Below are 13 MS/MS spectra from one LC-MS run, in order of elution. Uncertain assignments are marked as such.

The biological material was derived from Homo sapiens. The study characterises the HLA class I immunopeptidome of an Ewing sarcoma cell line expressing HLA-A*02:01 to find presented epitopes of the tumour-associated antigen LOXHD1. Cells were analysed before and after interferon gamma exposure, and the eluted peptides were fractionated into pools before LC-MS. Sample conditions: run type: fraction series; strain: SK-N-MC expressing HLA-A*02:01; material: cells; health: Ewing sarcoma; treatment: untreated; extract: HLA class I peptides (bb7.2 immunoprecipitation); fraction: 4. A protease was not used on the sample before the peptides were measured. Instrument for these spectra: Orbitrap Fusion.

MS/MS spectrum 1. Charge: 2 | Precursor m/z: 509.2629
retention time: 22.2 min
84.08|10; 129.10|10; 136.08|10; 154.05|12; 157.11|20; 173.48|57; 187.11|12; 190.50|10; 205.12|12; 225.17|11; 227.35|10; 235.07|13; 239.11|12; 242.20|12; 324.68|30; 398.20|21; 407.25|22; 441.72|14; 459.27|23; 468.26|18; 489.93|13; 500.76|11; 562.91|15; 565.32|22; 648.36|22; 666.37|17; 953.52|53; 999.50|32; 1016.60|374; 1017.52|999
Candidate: RIHTGTM(+15.99)SV
Chance of being right: 90%
Matched intensity: 63%
Peak labels: 187.11 y2-H2O | 205.12 y2 | 242.20 a2 | 324.68 b6-H2O^2+ | 398.20 b7-H2O^2+ | 407.25 b3 | 441.72 b8-H2O^2+ | 500.76 parent-NH3^2+ | 565.32 b5 | 648.36 b6-H2O | 666.37 b6 | 1017.52 parent

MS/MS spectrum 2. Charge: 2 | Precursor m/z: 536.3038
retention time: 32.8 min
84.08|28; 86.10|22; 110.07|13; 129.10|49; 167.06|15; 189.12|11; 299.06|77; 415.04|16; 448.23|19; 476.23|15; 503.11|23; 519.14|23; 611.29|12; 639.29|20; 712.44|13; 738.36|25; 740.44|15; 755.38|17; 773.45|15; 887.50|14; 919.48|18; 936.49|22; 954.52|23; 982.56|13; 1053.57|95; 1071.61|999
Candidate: QLNHYVKAV
Chance of being right: 90%
Matched intensity: 12%
Peak labels: 84.08 imm. K-NH3 | 86.10 imm. L/I | 110.07 imm. H | 189.12 y2 | 476.23 b4-NH3 | 639.29 b5-NH3 | 738.36 b6-NH3 | 755.38 b6 | 936.49 b8-H2O | 954.52 b8

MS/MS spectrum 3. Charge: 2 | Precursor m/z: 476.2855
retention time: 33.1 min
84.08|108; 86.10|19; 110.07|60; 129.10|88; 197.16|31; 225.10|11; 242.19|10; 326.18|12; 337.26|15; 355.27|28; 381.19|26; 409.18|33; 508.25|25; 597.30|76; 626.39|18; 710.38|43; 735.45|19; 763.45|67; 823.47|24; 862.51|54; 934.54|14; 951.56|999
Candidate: KLLPSSHVA
Chance of being right: 99%
Matched intensity: 90%
Peak labels: 84.08 imm. K-NH3 | 86.10 imm. L/I | 110.07 imm. H | 242.19 b2 | 326.18 y3 | 337.26 b3-H2O | 355.27 b3 | 409.18 internal PSSH | 508.25 internal PSSHV | 597.30 y6 | 626.39 b6 | 710.38 y7 | 735.45 a7 | 763.45 b7 | 823.47 y8 | 862.51 b8 | 951.56 parent

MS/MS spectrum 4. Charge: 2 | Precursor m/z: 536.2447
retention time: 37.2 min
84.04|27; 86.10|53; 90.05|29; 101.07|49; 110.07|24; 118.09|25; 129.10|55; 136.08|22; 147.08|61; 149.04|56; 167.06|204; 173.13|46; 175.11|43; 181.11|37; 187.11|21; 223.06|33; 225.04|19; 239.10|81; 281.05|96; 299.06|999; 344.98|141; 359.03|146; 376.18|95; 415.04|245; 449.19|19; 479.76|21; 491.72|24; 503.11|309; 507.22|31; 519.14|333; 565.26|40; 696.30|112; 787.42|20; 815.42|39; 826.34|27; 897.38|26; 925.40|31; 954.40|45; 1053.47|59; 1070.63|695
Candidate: VSSQYNM(+15.99)AGV
Chance of being right: 90%
Matched intensity: 8%
Peak labels: 84.04 imm. Q-NH3 | 101.07 imm. Q | 118.09 y1 | 136.08 imm. Y | 175.11 y2 | 187.11 b2 | 507.22 y5 | 565.26 b5 | 826.34 b7 | 897.38 b8 | 954.40 b9

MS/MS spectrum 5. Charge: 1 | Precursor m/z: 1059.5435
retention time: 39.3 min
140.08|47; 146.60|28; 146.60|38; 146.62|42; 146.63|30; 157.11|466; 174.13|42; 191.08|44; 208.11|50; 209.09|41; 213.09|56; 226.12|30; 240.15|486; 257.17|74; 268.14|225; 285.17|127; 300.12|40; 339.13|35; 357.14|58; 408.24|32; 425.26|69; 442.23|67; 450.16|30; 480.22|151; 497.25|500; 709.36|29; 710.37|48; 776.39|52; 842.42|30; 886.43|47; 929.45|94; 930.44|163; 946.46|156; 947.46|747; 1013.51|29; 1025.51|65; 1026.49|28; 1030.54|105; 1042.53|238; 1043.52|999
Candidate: RQPDSGISSI
Chance of being right: 60%
Next best: none of these 40%
Peak labels: 257.17 a2 | 285.17 b2 | 497.25 b4 | 1042.53 parent-NH3

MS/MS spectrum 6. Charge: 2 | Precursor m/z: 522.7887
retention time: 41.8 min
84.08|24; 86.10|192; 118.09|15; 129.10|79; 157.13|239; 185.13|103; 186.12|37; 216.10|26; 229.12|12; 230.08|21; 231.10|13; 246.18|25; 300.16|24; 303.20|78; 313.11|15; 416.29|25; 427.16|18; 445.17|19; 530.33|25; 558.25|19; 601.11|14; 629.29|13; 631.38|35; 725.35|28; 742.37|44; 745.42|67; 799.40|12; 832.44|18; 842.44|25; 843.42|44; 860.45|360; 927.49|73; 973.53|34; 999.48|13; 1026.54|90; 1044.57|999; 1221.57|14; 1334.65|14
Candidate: ALDNTNIGKV
Chance of being right: 99%
Matched intensity: 89%
Peak labels: 84.08 imm. K-NH3 | 86.10 imm. L/I | 118.09 y1 | 157.13 a2 | 185.13 b2 | 186.12 internal GK | 216.10 internal NT | 229.12 internal LD | 230.08 internal DN | 246.18 y2 | 300.16 b3 | 303.20 y3 | 416.29 y4 | 445.17 internal DNTN | 530.33 y5 | 629.29 b6 | 631.38 y6 | 725.35 b7-NH3 | 742.37 b7 | 745.42 y7 | 799.40 b8 | 842.44 y8-H2O | 843.42 y8-NH3 | 860.45 y8 | 927.49 b9 | 973.53 y9 | 1044.57 parent

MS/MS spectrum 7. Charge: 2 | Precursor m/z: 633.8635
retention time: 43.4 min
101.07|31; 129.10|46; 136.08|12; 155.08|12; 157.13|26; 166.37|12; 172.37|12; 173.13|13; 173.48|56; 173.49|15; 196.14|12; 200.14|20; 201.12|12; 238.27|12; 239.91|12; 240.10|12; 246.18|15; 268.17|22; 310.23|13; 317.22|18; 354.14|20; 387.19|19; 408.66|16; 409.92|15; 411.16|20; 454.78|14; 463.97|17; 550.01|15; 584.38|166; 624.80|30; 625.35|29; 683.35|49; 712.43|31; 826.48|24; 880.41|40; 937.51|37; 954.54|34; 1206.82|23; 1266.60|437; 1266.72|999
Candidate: ALQQNGAPGIAKV
Chance of being right: 99%
Matched intensity: 60%
Peak labels: 101.07 imm. Q | 157.13 a2 | 246.18 y2 | 317.22 y3 | 584.38 y6 | 625.35 parent-NH3^2+ | 683.35 b7 | 712.43 y8 | 826.48 y9 | 937.51 y10-NH3 | 954.54 y10 | 1266.72 parent

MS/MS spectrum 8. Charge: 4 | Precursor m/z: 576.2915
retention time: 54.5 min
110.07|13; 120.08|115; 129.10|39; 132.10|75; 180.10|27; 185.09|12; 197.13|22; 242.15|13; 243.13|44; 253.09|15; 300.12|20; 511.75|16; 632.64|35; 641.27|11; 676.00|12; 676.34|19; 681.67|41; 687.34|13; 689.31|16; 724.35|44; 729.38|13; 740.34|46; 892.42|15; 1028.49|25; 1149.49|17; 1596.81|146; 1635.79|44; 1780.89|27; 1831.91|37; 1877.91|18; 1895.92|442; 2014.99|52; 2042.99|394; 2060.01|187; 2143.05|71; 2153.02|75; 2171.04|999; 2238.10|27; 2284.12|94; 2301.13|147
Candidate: LM(+15.99)HDQVKPSSSKELPSDFQL
Chance of being right: 90%
Matched intensity: 81%
Peak labels: 110.07 imm. H | 120.08 imm. F | 132.10 y1 | 185.09 internal PS | 197.13 b2-CH4SO | 242.15 y2-H2O | 243.13 y2-NH3 | 253.09 internal HD | 300.12 internal PSD | 632.64 b17^3+ | 641.27 b5 | 676.34 b6-CH4SO | 681.67 b18^3+ | 689.31 y6-NH3 | 724.35 b19^3+ | 740.34 b6 | 1596.81 b14 | 1780.89 b16 | 1831.91 b17-CH4SO | 1877.91 b17-H2O | 1895.92 b17 | 2014.99 a18 | 2042.99 b18 | 2143.05 a19 | 2153.02 b19-H2O | 2171.04 b19

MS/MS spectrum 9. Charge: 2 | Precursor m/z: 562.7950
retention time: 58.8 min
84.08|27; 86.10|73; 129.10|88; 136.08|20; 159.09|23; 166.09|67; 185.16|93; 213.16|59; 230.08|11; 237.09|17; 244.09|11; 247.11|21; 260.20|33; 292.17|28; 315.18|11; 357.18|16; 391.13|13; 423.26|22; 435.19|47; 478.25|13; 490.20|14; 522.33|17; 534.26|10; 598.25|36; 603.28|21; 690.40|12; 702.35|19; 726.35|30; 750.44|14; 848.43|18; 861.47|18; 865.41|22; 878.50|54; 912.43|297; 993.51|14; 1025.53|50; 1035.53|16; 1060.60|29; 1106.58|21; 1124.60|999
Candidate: VIWKYPTM(+15.99)A
Chance of being right: 99%
Matched intensity: 33%
Peak labels: 84.08 imm. K-NH3 | 86.10 imm. L/I | 136.08 imm. Y | 159.09 imm. W | 185.16 a2 | 213.16 b2 | 237.09 y2 | 435.19 y4 | 478.25 internal WKY | 534.26 y5-CH4SO | 598.25 y5 | 690.40 b5 | 726.35 y6 | 848.43 y7-CH4SO | 912.43 y7 | 1035.53 b8
Likely interfering peptide: VM(+15.99)QDIVYKL/2 at m/z 562.81, with 247.11 b2 | 260.20 y2 | 423.26 y3 | 490.20 b4 | 522.33 y4 | 603.28 b5 | 702.35 b6 | 750.44 y6 | 865.41 b7 | 878.50 y7 | 993.51 b8

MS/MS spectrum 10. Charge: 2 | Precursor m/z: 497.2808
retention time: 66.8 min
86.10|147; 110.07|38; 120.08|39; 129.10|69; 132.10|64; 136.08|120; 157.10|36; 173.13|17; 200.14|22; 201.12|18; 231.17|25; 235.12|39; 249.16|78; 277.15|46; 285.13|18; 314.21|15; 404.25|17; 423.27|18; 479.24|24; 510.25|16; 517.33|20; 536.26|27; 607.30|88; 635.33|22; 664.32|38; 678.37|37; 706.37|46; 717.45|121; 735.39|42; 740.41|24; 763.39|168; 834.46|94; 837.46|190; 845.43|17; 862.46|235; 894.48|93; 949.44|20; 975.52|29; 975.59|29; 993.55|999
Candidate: VGPPHFQVI
Chance of being right: 99%
Matched intensity: 77%
Peak labels: 86.10 imm. L/I | 110.07 imm. H | 120.08 imm. F | 129.10 a2 | 132.10 y1 | 157.10 b2 | 231.17 y2 | 479.24 internal PPHF | 510.25 internal PHFQ | 607.30 internal PPHFQ | 635.33 b6 | 706.37 internal PPHFQV | 735.39 a7 | 740.41 y6 | 763.39 b7 | 834.46 a8 | 837.46 y7 | 845.43 b8-NH3 | 862.46 b8 | 894.48 y8 | 993.55 parent

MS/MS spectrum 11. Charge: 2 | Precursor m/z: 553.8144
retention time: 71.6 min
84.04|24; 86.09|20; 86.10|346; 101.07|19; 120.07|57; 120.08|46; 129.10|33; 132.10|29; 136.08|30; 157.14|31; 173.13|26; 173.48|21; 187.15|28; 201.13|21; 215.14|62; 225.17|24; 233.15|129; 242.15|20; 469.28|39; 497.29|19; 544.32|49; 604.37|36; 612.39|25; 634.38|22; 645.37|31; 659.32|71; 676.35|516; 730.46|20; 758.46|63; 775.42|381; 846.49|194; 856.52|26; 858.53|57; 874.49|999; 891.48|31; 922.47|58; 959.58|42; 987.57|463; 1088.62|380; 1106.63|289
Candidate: RLFSGDVVLT
Chance of being right: 90%
Matched intensity: 75%
Peak labels: 86.10 imm. L/I | 120.07 y1 | 120.08 imm. F | 215.14 y2-H2O | 233.15 y2 | 659.32 b6-NH3 | 676.35 b6 | 775.42 b7 | 846.49 a8 | 874.49 b8 | 959.58 a9 | 987.57 b9 | 1106.63 parent

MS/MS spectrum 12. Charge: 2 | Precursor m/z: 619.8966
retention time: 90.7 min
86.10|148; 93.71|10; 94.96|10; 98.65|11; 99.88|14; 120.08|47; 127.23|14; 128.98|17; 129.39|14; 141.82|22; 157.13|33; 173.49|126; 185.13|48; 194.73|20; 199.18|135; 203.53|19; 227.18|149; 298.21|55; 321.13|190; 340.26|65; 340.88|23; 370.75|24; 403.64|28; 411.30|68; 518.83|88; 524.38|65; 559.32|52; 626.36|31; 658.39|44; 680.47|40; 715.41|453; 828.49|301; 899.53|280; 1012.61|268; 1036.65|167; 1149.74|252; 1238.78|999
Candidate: LLLALGVERALA
Chance of being right: 99%
Matched intensity: 85%
Peak labels: 86.10 imm. L/I | 185.13 y2-H2O | 199.18 a2 | 227.18 b2 | 298.21 internal LLA | 340.26 b3 | 411.30 b4 | 518.83 b10^2+ | 524.38 b5 | 559.32 y5 | 658.39 y6 | 680.47 b7 | 715.41 y7 | 828.49 y8 | 899.53 y9 | 1012.61 y10 | 1036.65 b10 | 1149.74 b11 | 1238.78 parent

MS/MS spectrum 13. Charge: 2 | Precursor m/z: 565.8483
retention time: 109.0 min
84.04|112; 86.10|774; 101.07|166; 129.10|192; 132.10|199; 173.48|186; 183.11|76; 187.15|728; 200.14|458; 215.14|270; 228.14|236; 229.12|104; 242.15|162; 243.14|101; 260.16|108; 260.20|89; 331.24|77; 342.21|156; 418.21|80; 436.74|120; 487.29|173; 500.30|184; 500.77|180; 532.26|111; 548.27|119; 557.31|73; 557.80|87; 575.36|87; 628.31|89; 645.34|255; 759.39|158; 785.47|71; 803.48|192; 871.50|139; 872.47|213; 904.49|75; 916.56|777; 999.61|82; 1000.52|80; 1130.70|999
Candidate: TLLDLMIAKI
Chance of being right: 99%
Matched intensity: 63%
Peak labels: 86.10 imm. L/I | 132.10 y1 | 187.15 a2 | 200.14 internal AK | 215.14 b2 | 229.12 internal LD | 260.20 y2 | 331.24 y3 | 342.21 internal LLD | 500.30 b9^2+ | 575.36 y5 | 785.47 y7-H2O | 803.48 y7 | 871.50 b8 | 916.56 y8 | 999.61 b9 | 1130.70 parent